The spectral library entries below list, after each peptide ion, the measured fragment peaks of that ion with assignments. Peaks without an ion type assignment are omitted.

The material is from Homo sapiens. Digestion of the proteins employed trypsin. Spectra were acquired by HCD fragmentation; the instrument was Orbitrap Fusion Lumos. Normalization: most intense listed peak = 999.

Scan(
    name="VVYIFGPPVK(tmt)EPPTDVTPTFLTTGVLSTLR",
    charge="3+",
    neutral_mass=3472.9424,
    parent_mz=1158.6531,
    ms2=[
    (136.075,452,"imm(Y)"),
    (171.149,331,"a2"),
    (175.119,94,"y1"),
    (199.108,74,"int PT"),
    (199.144,417,"b2"),
    (230.170,181,"intact tag"),
    (249.160,305,"int YI-CO"),
    (263.139,71,"int VY"),
    (277.155,120,"int YI"),
    (362.208,780,"b3"),
    (376.225,86,"int VYI"),
    (411.189,205,"int PPTD"),
    (424.224,63,"int YIF"),
    (447.297,100,"a4"),
    (475.293,145,"b4"),
    (476.288,70,"y4"),
    (487.309,67,"int K(tmt)E"),
    (510.259,92,"int PPTDV"),
    (589.369,69,"y5"),
    (611.307,112,"int PPTDVT"),
    (651.439,119,"int PPVK(tmt)"),
    (683.431,103,"int PVK(tmt)E"),
    (745.458,186,"y7"),
    (780.484,462,"int PPVK(tmt)E"),
    (846.508,178,"y8"),
    (947.553,469,"y9"),
    (1008.556,350,"y19^2+"),
    (1060.640,298,"y10"),
    (1190.669,110,"y11-NH3"),
    (1207.705,187,"y11"),
    (1251.703,77,"y21^2+"),
    (1308.757,106,"y12"),
    (1329.818,95,"b10"),
    (1349.762,132,"y23^2+"),
    (1398.296,332,"y24^2+"),
    (1405.807,999,"y13"),
    (1426.807,262,"y25^2+"),
    (1458.855,218,"b11"),
    (1500.341,157,"y26^2+"),
    (1506.856,196,"y14"),
    (1605.920,126,"y15")
]
)
How sure: 99%

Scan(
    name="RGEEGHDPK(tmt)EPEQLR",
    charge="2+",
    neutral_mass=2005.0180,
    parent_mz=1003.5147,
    ms2=[
    (175.119,60,"y1"),
    (343.175,23,"b3"),
    (416.264,48,"y3"),
    (444.221,15,"a4"),
    (455.189,11,"b4-NH3"),
    (472.217,58,"b4"),
    (529.239,14,"b5"),
    (584.363,18,"int PK(tmt)E"),
    (613.362,60,"y8^2+"),
    (642.360,153,"y5"),
    (666.297,27,"b6"),
    (682.846,16,"b10^2+"),
    (763.316,16,"b7-H2O"),
    (764.299,115,"b7-NH3"),
    (771.398,14,"y6"),
    (781.325,999,"b7"),
    (795.888,15,"b12^2+"),
    (810.456,15,"int PK(tmt)EPE"),
    (851.410,11,"b13-NH3^2+"),
    (859.923,20,"b13^2+"),
    (916.463,34,"b14^2+"),
    (925.467,72,"y14^2+"),
    (994.513,61,"parent-H2O^2+"),
    (995.006,366,"parent-NH3^2+"),
    (1208.684,71,"y8-NH3"),
    (1225.712,895,"y8"),
    (1340.743,13,"y9"),
    (1364.675,54,"b10"),
    (1534.837,19,"y11")
]
)
How sure: 99%

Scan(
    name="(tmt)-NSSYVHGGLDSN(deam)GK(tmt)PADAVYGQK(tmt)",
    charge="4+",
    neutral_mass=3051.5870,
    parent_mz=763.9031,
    ms2=[
    (110.071,694,"imm(H)"),
    (136.075,180,"imm(Y)"),
    (195.088,104,"int HG"),
    (230.170,451,"intact tag"),
    (252.110,52,"int HGG"),
    (344.214,76,"b1"),
    (355.161,51,"int PADA"),
    (376.275,236,"y1"),
    (415.286,80,"int GK(tmt)"),
    (431.246,46,"b2"),
    (459.236,222,"b6^2+"),
    (487.748,251,"b7^2+"),
    (504.334,84,"y2"),
    (516.258,316,"b8^2+"),
    (518.277,279,"b3"),
    (561.354,394,"y3"),
    (630.316,198,"b10^2+"),
    (653.346,193,"a4"),
    (663.328,84,"b4-H2O"),
    (681.340,882,"b4"),
    (720.365,168,"b17^3+"),
    (724.419,373,"y4"),
    (731.344,113,"b12^2+"),
    (744.046,96,"b18^3+"),
    (752.413,190,"a5"),
    (758.401,81,"y18^3+"),
    (780.408,999,"b5"),
    (796.465,463,"y11^2+"),
    (823.485,100,"y5"),
    (853.978,66,"y12^2+"),
    (894.523,231,"y6"),
    (897.491,224,"y13^2+"),
    (917.468,100,"b6"),
    (955.006,137,"y14^2+"),
    (1031.550,63,"y16-NH3^2+"),
    (1059.553,63,"y17-H2O^2+"),
    (1068.568,228,"y17^2+"),
    (1080.045,55,"b17^2+"),
    (1177.637,254,"y9"),
    (1242.607,54,"b10-NH3")
]
)
How sure: 99%